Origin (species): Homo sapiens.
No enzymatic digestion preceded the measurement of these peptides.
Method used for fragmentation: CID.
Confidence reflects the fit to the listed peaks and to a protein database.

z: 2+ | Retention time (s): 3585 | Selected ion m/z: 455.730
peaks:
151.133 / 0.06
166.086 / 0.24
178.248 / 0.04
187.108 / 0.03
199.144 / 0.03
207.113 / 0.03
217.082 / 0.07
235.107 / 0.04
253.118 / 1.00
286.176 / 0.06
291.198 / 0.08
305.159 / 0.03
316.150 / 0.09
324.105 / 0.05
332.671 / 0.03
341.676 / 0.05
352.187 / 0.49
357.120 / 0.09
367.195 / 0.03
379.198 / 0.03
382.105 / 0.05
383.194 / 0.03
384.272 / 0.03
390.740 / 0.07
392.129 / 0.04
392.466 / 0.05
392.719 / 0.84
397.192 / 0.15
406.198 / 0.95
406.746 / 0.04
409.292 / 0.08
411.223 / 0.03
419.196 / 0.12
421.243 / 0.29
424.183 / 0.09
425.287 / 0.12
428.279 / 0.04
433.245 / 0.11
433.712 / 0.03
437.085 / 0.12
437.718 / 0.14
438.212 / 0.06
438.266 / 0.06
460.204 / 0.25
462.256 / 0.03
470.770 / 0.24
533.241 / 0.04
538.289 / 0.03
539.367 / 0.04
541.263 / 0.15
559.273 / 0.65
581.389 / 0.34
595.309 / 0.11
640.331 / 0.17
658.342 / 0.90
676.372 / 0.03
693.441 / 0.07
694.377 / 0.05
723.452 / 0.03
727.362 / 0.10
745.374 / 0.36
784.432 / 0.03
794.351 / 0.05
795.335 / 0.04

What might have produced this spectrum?
SEVGSVVSF (confidence 0.99)

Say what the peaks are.
166.09 [y1+], 187.11 [internal-SV], 199.14 [internal-VV], 217.08 [b2+], 235.11 [y2-H2O+], 253.12 [y2+], 286.18 [internal-SVV], 316.15 [b3+], 352.19 [y3+], 433.25 [y4-H2O+], 460.20 [b5+], 538.29 [y5+], 541.26 [b6-H2O+], 559.27 [b6+], 595.31 [y6+], 640.33 [b7-H2O+], 658.34 [b7+], 676.37 [y7-H2O+], 694.38 [y7+], 727.36 [b8-H2O+], 745.37 [b8+]

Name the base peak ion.
m/z 253.118 is due to y2+, that is, the last 2 residues (SF), charge 1+.

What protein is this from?
Cleavage stimulation factor subunit 2 tau variant (CSTF2T, Q9H0L4), residues 37 to 45.

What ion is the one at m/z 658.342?
m/z 658.342 = b7+; the first 7 residues (SEVGSVV), charge 1+.

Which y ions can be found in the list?
y1, y2, y3, y5, y6 and y7.